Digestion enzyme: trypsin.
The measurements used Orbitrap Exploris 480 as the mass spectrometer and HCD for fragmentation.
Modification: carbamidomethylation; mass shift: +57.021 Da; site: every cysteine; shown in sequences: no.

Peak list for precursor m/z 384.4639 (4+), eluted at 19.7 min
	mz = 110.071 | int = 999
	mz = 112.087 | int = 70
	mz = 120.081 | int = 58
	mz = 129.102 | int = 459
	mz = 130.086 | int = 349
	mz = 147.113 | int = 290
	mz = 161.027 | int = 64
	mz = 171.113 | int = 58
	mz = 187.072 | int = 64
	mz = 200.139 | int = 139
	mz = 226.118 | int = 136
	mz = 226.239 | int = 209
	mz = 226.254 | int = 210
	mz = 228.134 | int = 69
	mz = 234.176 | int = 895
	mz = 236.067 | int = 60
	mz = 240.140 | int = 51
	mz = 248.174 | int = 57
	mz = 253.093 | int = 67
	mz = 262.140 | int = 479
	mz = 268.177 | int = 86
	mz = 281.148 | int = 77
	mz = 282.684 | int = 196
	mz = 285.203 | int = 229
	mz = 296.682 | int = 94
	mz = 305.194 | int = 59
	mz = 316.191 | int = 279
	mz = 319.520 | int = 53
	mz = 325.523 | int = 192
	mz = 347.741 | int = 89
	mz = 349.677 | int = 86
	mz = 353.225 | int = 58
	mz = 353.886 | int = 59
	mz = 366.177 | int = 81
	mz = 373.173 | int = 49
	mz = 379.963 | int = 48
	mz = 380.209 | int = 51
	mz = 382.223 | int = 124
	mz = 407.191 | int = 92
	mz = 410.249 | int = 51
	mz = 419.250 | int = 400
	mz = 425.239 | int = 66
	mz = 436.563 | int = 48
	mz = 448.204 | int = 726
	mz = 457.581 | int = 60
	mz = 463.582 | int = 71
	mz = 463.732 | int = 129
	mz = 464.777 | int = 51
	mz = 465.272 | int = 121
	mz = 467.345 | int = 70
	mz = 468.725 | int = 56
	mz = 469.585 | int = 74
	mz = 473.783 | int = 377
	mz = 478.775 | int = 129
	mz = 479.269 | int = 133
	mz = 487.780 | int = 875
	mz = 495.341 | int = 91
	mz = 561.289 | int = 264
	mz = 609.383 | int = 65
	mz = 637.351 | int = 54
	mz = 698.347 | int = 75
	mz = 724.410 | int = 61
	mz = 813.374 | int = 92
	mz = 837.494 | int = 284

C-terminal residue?
Lysine, symbol K.

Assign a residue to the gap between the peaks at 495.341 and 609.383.
The match is asparagine (N): gap 114.042, residue mass 114.043.

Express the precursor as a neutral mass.
1533.826 Da, obtained as 4 × (m/z − 1.00728).

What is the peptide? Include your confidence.
RKPLNIDHLGEDK (confident, 99%)

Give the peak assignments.
110.071 (immonium H), 112.087 (immonium R-17), 129.102 (y1-18), 130.086 (y1-17), 147.113 (y1), 171.113 (internal LG), 187.072 (internal GE), 200.139 (internal LN-28), 228.134 (internal LN), 248.174 (b4^2), 253.093 (internal DH), 262.140 (y2), 268.177 (b2-17), 281.148 (y5^2), 285.203 (b2), 296.682 (b5-17^2), 305.194 (b5^2), 325.523 (b8^3), 349.677 (y6^2), 353.225 (b6-17^2), 366.177 (internal IDH), 373.173 (y3-18), 379.963 (parent-18^4), 380.209 (parent-17^4), 382.223 (b10^3), 407.191 (y7^2), 410.249 (b7-18^2), 419.250 (b7^2), 425.239 (b11^3), 448.204 (y4), 463.582 (b12^3), 463.732 (y8^2), 467.345 (a4), 478.775 (b8-18^2), 479.269 (b8-17^2), 487.780 (b8^2), 495.341 (b4), 561.289 (y5), 609.383 (b5), 637.351 (b11^2), 698.347 (y6), 813.374 (y7), 837.494 (b7)